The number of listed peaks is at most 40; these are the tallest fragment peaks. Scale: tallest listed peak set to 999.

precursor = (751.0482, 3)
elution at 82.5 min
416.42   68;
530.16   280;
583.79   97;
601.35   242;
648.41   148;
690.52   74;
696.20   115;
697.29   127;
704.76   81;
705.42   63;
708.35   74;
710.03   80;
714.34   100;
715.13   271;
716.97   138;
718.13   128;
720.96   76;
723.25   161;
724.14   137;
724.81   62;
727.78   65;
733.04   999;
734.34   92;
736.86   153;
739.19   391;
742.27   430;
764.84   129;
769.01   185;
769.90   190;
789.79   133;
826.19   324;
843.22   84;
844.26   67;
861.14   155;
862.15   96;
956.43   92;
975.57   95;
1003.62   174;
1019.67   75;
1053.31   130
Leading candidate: NVESM[Oxidation]NYAQIELELANLGVK (0.90)
Modified residues: oxidation on M5 | Elemental formula: C97H159N25O34S | Calculated mass: 2250.1202 Da | Cleavages seen: 10 of 19 | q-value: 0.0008 | Protein match: Dihydrolipoyllysine-residue succinyltransferase component of 2-oxoglutarate dehydrogenase complex, mitochondrial (dlst-1, O45148)
Marked peaks: 416.42 y4 | 530.16 y5 | 583.79 b10^2 | 601.35 y6 | 648.41 b11^2 | 690.52 y13-H2O^2 | 697.29 y7-NH3 | 704.76 b12^2 | 714.34 y7 | 826.19 b14^2 | 843.22 y8 | 956.43 y9 | 1003.62 b18^2 | 1019.67 y18^2 | 1053.31 b9

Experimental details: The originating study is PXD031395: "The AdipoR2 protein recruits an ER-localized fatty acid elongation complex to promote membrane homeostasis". Species listed for the study: Caenorhabditis elegans and Homo sapiens. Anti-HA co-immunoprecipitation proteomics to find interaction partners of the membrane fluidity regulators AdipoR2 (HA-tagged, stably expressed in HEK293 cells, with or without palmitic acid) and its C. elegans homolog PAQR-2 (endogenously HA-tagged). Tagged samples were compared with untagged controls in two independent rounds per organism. Recorded for this sample: material: whole worms; genotype: HA::PAQR-2 (endogenous tag); extract: anti-HA immunoprecipitate; method: Orbitrap Fusion, CID ion trap. Digestion protease: trypsin. The peptide ions were fragmented by CID. Expect fragment mass errors of up to 0.5 m/z.